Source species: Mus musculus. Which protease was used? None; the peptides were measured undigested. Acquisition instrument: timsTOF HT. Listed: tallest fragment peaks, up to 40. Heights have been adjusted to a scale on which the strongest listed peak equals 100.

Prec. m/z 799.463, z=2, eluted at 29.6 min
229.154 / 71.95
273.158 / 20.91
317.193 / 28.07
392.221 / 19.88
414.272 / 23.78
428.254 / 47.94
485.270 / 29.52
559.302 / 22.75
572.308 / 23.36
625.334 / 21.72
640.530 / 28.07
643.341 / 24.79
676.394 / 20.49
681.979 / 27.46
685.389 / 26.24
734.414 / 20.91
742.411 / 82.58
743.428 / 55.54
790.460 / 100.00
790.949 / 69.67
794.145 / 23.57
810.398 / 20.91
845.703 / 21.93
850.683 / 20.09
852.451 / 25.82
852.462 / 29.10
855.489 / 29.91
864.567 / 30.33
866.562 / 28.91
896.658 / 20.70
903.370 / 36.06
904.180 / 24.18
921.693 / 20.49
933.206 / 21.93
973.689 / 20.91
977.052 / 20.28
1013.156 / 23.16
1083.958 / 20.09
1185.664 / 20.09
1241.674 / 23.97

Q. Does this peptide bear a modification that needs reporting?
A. No, there is none to report.

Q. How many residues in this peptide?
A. Its length is 16 residues.

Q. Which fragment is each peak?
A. 229.15 y_2, 414.27 y_4, 428.25 b_4, 485.27 b_5, 572.31 b_6, 625.33 b_7-H2O, 643.34 b_7, 676.39 b_14-H2O^2, 685.39 b_14^2, 742.41 b_8, 743.43 y_7, 790.46 parent-H2O^2, 790.95 parent-NH3^2, 855.49 b_9, 1241.67 b_13

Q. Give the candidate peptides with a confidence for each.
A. EKLGGSAVISLEGKPL
Posterior probability: 99%

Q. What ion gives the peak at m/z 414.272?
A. What appears at m/z 414.272 is y_4, namely the last 4 residues (GKPL), charge 1+.

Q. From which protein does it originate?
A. Cofilin-1 (Cfl1, P18760), residues 151 to 166.